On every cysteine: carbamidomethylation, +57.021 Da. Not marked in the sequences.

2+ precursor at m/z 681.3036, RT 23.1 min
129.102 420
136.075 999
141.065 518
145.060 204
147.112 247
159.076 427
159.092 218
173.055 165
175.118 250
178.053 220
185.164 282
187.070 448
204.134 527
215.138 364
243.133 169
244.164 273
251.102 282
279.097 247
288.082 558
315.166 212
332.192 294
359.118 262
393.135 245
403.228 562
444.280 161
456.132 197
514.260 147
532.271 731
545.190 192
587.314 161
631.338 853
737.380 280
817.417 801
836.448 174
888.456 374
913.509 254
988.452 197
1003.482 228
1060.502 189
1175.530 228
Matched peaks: 147.112 [y1 +K] | 204.134 [y2 +G] | 332.192 [y3 +Q] | 403.228 [y4 +A] | 532.271 [y5 +E] | 631.338 [y6 +V] | 817.417 [y7 +W] | 888.456 [y8 +A] | 1003.482 [y9 +D] | 1060.502 [y10 +G] | 1175.530 [y11 +N[Deamidated]] | 187.070 [b2 +AD] | 359.118 [b4 +N[Deamidated]G] | 129.102 [y1-H2O] | 315.166 [y3-NH3] | 514.260 [y5-H2O] | 456.132 [b5-H2O] | 159.076 [a2] | 145.060 [int. N[Deamidated]G-CO] | 173.055 [int. N[Deamidated]G] | 288.082 [int. DN[Deamidated]G] | 159.092 [imm(W)]
Best candidate: ADN[Deamidated]GDAWVEAQGK - 99%
Chemical formula: C57H84N16O23
Bonds covered: 11 of 12

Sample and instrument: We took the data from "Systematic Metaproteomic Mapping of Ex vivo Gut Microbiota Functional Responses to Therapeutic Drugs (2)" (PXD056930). The study tests how 312 therapeutic compounds affect the metaproteomes of six ex vivo cultured human gut microbiota, looking at functional redundancy and antimicrobial resistance proteins. This deposit holds two label-free runs from the drug-screen plates. Sample details: organism: human gut metagenome; material: feces (ex vivo cultured gut microbiota). Enzyme: trypsin. MS/MS on Orbitrap Exploris 480, fragmentation by HCD.